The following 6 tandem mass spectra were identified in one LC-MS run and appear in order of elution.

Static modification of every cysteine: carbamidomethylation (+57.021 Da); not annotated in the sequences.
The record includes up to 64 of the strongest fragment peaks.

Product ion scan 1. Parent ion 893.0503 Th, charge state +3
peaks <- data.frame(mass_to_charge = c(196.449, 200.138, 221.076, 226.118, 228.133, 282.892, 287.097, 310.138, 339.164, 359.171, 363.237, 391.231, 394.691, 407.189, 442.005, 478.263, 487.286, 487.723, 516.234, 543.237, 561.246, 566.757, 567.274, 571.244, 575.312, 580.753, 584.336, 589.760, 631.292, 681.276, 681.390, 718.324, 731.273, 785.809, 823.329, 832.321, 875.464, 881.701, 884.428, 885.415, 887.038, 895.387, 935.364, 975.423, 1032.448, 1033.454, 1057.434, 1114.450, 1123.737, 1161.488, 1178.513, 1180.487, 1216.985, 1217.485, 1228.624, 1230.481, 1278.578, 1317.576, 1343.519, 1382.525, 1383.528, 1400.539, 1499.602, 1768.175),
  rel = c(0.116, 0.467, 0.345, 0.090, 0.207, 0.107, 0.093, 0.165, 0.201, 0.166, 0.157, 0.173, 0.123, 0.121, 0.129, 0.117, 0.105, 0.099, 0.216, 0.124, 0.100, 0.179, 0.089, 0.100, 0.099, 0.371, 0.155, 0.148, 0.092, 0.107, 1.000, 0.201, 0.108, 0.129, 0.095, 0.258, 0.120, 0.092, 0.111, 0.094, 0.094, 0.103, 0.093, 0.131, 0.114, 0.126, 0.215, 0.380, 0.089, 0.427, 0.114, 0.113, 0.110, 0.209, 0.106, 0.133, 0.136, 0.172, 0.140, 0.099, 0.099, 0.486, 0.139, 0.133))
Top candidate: QVQGQGHAADGEVGGGDGPQTCHGGVSD
Confidence: 90%
Ion assignments: a(2) at 200.138 | y(2) at 221.076 | int. PQ at 226.118 | b(2) at 228.133 | int. GGGD at 287.097 | b(3)-17 at 339.164 | b(7)-18(2+) at 359.171 | b(8)-18(2+) at 394.691 | b(10)-18(2+) at 487.723 | b(11)-18(2+) at 516.234 | y(6) at 571.244 | b(12)-18(2+) at 580.753 | b(12)(2+) at 589.760 | int. PQTCHG at 681.276 | b(7)-17 at 718.324 | y(7) at 731.273 | y(8) at 832.321 | precursor-18(3+) at 887.038 | b(10)-17 at 975.423 | b(11)-17 at 1032.448 | b(11)-17 13C at 1033.454 | y(10) at 1057.434 | y(11) at 1114.450 | b(12) at 1178.513 | y(26)-17(2+) at 1216.985 | y(26)-17(2+) 13C at 1217.485 | b(14)-17 at 1317.576 | y(14) at 1343.519 | y(15)-18 at 1382.525 | y(15)-18 13C at 1383.528 | y(15) at 1400.539 | y(16) at 1499.602

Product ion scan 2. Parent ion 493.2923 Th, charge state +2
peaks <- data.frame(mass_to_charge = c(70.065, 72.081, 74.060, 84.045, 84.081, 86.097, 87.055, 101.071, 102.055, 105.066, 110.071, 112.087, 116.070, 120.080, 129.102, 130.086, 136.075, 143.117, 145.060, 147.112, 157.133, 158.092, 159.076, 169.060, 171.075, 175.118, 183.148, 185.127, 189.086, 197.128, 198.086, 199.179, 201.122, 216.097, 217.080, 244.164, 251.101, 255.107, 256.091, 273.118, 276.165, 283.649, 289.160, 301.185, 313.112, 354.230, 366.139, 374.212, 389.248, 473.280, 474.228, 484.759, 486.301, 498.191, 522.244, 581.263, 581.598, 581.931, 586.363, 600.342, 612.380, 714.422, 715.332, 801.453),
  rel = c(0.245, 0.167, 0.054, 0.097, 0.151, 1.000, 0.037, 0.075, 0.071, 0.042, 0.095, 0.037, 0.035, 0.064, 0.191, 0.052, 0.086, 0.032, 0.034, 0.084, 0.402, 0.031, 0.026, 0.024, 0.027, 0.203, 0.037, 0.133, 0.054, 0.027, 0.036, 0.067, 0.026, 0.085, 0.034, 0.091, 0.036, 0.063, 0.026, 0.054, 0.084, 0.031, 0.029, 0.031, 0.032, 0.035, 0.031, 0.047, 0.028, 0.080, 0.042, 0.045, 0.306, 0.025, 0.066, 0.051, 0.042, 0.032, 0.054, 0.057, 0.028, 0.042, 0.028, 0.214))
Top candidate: AISGAIVAQR
Confidence: 99%
Ion assignments: imm V at 72.081 | imm Q-17 at 84.045 | imm L/I at 86.097 | imm Q at 101.071 | imm R-17 at 112.087 | int. SG at 145.060 | a(2) at 157.133 | y(1)-17 at 158.092 | y(1) at 175.118 | b(2) at 185.127 | int. SGA-18 at 198.086 | int. IS at 201.122 | int. SGA at 216.097 | a(3) at 244.164 | y(3) at 374.212 | y(4) at 473.280 | y(5) at 586.363 | y(7) at 714.422 | y(8) at 801.453

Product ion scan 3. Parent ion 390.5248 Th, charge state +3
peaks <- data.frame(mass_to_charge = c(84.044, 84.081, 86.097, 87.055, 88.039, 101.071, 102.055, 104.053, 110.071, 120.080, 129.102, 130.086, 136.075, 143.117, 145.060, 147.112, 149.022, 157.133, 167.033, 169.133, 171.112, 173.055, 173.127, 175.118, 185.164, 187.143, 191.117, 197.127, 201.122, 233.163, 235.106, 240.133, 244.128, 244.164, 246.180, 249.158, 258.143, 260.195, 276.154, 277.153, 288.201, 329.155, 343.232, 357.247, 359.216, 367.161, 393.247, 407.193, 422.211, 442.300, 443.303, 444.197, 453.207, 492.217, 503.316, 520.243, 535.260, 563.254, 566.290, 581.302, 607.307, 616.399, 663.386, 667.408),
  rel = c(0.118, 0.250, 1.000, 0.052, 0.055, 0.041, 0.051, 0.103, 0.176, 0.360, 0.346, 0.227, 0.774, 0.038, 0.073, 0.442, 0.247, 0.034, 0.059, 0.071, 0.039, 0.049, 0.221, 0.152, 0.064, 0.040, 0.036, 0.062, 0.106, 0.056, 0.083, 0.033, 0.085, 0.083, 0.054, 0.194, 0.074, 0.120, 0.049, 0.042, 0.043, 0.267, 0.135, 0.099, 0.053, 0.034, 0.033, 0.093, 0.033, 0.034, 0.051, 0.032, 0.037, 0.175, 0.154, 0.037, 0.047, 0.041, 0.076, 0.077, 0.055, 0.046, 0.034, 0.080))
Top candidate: RGDYASLMEK
Confidence: 99%
Ion assignments: imm E-18 at 84.044 | imm K-17 at 84.081 | imm L/I at 86.097 | imm D at 88.039 | imm E at 102.055 | imm M at 104.053 | y(1)-18 at 129.102 | y(1)-17 at 130.086 | imm Y at 136.075 | int. GD-28 at 145.060 | y(1) at 147.112 | int. GD at 173.055 | int. SL-28 at 173.127 | int. SL at 201.122 | int. YA at 235.106 | y(2)-18 at 258.143 | y(2) at 276.154 | b(3) at 329.155 | y(3) at 407.193 | b(4) at 492.217 | a(5) at 535.260 | b(5) at 563.254 | y(5) at 607.307

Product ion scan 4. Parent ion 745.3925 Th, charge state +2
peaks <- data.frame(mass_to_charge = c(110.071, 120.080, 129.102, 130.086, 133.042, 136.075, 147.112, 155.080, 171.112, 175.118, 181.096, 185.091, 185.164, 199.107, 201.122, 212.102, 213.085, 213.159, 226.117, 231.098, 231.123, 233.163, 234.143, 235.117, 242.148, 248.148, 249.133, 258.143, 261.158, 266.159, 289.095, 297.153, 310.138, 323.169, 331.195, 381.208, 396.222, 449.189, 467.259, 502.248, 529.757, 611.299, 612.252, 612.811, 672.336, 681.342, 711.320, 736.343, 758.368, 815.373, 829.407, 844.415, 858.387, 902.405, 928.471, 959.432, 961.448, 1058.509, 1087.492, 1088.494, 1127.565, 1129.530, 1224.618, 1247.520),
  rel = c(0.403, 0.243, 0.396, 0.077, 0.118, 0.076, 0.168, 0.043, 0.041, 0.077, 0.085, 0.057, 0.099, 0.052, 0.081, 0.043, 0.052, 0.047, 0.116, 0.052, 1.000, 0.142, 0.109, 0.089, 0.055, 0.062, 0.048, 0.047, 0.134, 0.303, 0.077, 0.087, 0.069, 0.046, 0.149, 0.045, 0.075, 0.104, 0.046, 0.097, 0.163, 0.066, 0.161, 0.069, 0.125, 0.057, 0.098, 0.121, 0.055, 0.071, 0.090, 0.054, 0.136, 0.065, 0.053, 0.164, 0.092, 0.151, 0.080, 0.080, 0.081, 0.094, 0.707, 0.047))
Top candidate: KHPGAAVAFTEFSK
Confidence: 99%
Ion assignments: imm H at 110.071 | imm F at 120.080 | y(1)-18 at 129.102 | y(1)-17 at 130.086 | y(1) at 147.112 | int. PGA at 226.117 | y(2) at 234.143 | int. AAV at 242.148 | b(2)-18 at 248.148 | b(2)-17 at 249.133 | b(2) at 266.159 | int. PGAA at 297.153 | y(3) at 381.208 | int. PGAAV at 396.222 | int. PGAAVA at 467.259 | y(5) at 611.299 | y(12)(2+) at 612.811 | b(13)(2+) at 672.336 | y(13)(2+) at 681.342 | y(6) at 758.368 | y(7) at 829.407 | y(8) at 928.471 | y(11) at 1127.565 | y(12) at 1224.618

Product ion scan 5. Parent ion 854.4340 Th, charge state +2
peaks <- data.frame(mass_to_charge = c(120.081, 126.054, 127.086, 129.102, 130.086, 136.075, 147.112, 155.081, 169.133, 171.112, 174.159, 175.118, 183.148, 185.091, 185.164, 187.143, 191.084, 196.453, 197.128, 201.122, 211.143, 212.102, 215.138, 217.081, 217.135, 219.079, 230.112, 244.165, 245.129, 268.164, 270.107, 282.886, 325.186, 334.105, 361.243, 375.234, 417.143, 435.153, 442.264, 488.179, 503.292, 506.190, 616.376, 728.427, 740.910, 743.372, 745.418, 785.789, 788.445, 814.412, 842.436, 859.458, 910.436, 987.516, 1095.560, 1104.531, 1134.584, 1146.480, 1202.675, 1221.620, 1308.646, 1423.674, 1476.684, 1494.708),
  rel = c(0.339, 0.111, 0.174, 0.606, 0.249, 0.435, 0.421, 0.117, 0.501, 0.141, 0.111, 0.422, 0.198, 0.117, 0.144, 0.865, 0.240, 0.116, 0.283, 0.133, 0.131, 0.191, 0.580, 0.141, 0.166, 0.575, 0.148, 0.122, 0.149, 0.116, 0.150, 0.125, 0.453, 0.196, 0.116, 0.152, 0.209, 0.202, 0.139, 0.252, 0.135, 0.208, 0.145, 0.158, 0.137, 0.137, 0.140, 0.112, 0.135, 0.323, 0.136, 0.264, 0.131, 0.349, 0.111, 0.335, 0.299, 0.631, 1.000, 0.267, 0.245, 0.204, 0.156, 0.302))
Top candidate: M[Oxidation]ADTAPFAVQAEVTLK
Confidence: 90%
Ion assignments: imm F at 120.081 | y(1)-18 at 129.102 | y(1)-17 at 130.086 | y(1) at 147.112 | b(2)-64 at 155.081 | a(2) at 191.084 | b(2) at 219.079 | b(3)-64 at 270.107 | b(3) at 334.105 | y(3) at 361.243 | b(4)-18 at 417.143 | b(4) at 435.153 | b(5)-18 at 488.179 | b(5) at 506.190 | y(7) at 788.445 | y(11) at 1202.675
Probably co-isolated: TLADSSFQNEIQSIR, 2+, precursor 854.93. Ions: y(1) at 175.118 | b(2) at 215.138 | y(3) at 375.234 | y(4) at 503.292 | y(5) at 616.376 | y(6) at 745.418 | y(7) at 859.458 | y(8) at 987.516 | y(9) at 1134.584 | y(10) at 1221.620 | y(11) at 1308.646 | y(12) at 1423.674 | y(13) at 1494.708

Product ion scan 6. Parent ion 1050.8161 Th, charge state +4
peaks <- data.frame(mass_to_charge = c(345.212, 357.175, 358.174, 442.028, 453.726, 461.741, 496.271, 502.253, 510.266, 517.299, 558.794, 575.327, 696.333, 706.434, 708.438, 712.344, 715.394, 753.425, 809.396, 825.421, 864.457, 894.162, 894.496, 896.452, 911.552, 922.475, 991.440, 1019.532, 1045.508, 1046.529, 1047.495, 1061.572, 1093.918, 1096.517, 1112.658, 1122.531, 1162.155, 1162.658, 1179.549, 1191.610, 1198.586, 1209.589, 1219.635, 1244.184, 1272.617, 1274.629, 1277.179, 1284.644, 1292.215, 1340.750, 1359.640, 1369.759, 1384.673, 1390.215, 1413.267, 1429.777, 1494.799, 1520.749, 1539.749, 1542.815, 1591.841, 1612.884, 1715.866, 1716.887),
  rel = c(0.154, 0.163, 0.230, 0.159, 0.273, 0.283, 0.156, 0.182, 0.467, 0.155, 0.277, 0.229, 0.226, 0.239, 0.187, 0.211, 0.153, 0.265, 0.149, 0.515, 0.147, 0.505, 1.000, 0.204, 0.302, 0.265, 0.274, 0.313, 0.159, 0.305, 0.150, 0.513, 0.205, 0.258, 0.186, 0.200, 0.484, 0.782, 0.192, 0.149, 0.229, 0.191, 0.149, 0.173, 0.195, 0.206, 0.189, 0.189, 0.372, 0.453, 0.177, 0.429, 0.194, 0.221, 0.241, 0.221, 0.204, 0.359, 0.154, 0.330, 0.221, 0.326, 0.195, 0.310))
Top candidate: YSPLHNLPPPPYSGPPYPAVLLLTADHDDRVVPLHTLK
Confidence: 90%
Ion assignments: int. PPY at 358.174 | b(8)(2+) at 461.741 | b(9)(2+) at 510.266 | b(10)(2+) at 558.794 | int. PLHNL at 575.327 | y(6) at 708.438 | b(6) at 712.344 | y(12)(2+) at 715.394 | b(15)(2+) at 809.396 | b(7) at 825.421 | y(24)(3+) at 894.162 | y(24)(3+) 13C at 894.496 | b(8) at 922.475 | b(9) at 1019.532 | y(21)(2+) at 1162.155 | y(21)(2+) 13C at 1162.658 | y(23)(2+) at 1292.215 | y(24)(2+) at 1340.750 | y(12) at 1429.777 | b(14) at 1520.749 | y(28)(2+) at 1542.815 | y(15) at 1716.887

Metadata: Sample from Sparus aurata. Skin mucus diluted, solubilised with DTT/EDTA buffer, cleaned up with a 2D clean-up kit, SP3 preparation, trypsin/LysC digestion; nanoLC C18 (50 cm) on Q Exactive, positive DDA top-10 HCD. Experimental condition: material: skin mucus; treatment: hypoxia. Digest: trypsin. Measurements were performed with Q Exactive as the instrument.